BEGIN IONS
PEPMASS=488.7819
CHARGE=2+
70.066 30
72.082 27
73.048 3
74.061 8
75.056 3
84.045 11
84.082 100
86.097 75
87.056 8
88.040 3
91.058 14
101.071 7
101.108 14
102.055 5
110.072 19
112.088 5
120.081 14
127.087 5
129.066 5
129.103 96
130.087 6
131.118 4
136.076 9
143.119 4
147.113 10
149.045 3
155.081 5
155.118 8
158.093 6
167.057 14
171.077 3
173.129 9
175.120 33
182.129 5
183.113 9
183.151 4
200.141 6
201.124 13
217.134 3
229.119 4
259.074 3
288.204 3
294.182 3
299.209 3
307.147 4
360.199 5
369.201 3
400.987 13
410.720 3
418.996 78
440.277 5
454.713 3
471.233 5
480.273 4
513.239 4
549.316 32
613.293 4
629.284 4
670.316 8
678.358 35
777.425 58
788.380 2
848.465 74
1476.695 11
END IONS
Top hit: KAVEGGFLR - 0.99
Formula: C44H73N13O12
Monoisotopic mass: 975.5502 Da
Cleavages seen: 6 of 8
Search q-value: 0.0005
Neutral mass: 975.549 Da
Peaks accounted for: 72.082 = imm V, 84.045 = imm E-18, 84.082 = imm K-17, 86.097 = imm L/I, 101.108 = a1, 102.055 = imm E, 112.088 = imm R-17, 120.081 = imm F, 158.093 = y1-17, 175.120 = y1, 182.129 = b2-18, 183.113 = b2-17, 200.141 = b2, 201.124 = internal VE-28, 229.119 = internal VE, 288.204 = y2, 299.209 = b3, 480.273 = precursor-17^2+, 549.316 = y5, 678.358 = y6, 777.425 = y7, 848.465 = y8

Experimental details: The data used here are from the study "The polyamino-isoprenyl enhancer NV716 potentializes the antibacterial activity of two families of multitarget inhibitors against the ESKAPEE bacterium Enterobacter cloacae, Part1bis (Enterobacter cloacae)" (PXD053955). This sample is of Enterobacter cloacae origin. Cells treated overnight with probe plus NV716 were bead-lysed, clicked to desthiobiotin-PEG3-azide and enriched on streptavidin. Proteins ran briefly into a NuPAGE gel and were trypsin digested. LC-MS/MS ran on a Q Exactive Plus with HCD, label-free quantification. The sample: strain: ATCC 23355; material: cell lysate; extract: streptavidin enrichment of click-labelled proteins. Proteolytic enzyme: trypsin. Tandem mass spectra were obtained on Q Exactive Plus. Charge deconvolution was applied to those fragments whose charge was readable.